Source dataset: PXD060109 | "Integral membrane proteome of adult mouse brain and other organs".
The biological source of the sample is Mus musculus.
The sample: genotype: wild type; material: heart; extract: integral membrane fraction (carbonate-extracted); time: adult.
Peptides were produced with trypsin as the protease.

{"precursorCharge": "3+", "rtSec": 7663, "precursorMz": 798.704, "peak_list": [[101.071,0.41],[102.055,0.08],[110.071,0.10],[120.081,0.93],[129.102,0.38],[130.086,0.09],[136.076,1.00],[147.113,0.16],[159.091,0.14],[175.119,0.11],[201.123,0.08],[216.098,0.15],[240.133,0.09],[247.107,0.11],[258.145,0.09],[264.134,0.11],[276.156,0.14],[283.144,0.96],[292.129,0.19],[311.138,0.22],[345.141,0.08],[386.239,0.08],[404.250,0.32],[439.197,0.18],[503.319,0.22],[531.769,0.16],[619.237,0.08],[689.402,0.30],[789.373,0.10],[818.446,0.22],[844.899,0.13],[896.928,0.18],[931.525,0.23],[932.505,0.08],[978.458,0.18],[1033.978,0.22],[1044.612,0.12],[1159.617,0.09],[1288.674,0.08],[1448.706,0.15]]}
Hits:
1. FYQYSQEC(+57.02)EDILEWVKEK (confidence 99%)
Mods: carbamidomethylation on C8; Matched intensity: 90%; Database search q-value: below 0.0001; Protein match: Spectrin alpha chain, erythrocytic 1 (Spta1, P08032); Residues: 158-175; Measured neutral mass: 2393.090 Da; Stretches of unproven order: F1-Y2, S5-Q6, E9-D10
Labelled peaks:
- 136.076: imm. Y
- 283.144: a2+
- 120.081: imm. F
- 101.071: imm. Q
- 129.102: y1-H2O+
- 404.250: y3+
- 689.402: y5+
- 931.525: y7+
- 311.138: b2+
- 503.319: y4+
- 818.446: y6+
- 1033.978: y16-NH3++
- 292.129: int YQ
- 896.928: y14++
- 978.458: y15++
- 439.197: b3+
- 147.113: y1+
- 216.098: int SQ
- 1448.706: y11+
- 276.156: y2+
- 159.091: imm. W
- 844.899: y13-NH3++
- 1044.612: y8+
- 264.134: int YQ-CO
- 789.373: y12++
- 258.145: y2-H2O+
- 130.086: y1-NH3+
- 1288.674: y10+
- 345.141: int SQE
- 102.055: imm. E
- 386.239: y3-H2O+